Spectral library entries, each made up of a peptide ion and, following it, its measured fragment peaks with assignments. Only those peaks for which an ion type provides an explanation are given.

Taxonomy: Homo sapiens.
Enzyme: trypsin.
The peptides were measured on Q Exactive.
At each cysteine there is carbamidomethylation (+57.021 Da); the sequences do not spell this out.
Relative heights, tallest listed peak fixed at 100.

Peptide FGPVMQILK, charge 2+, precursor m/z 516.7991
120.081 12 Imm-F
130.086 2 y1-NH3
147.113 5 y1
169.134 9 int PV-CO
177.102 2 a2
197.128 15 int PV
205.097 2 b2
242.149 1 int QI
254.150 2 int GPV
260.106 4 int MQ
260.196 4 y2
359.172 2 int VMQ
373.191 7 int MQI
373.280 6 y3
414.754 24 y7++
456.228 15 int PVMQ
501.339 7 y4
569.314 13 int PVMQI
632.380 100 y5
731.449 80 y6
828.501 31 y7
885.515 53 y8
Estimated confidence: confident

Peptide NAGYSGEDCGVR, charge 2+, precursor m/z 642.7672
136.076 1 Imm-Y
158.093 3 a2
169.061 1 b2-NH3
175.119 1 y1
186.087 6 b2
243.109 4 b3
491.239 11 y4
606.270 9 y5
792.328 37 y7
879.362 100 y8
1042.421 34 y9
1099.449 97 y10
Estimated confidence: confident

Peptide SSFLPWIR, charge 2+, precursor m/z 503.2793
120.081 7 Imm-F
284.140 3 int PW
286.171 5 y4++
304.129 11 b3-H2O
322.140 2 b3
397.223 1 int LPW
474.283 3 y3
554.308 9 y4-NH3
571.335 100 y4
684.419 26 y5
831.486 38 y6
Estimated confidence: confident

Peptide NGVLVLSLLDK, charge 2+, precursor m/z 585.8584
144.077 2 a2
172.072 9 b2
199.181 6 int LL-CO
213.159 1 int VL
227.176 5 int LL
254.114 4 b3-NH3
262.140 3 y2
271.141 14 b3
367.198 2 b4-NH3
375.226 7 y3
413.277 3 int LVLS
575.341 14 y5
688.428 43 y6
787.495 43 y7
900.578 100 y8
Estimated confidence: confident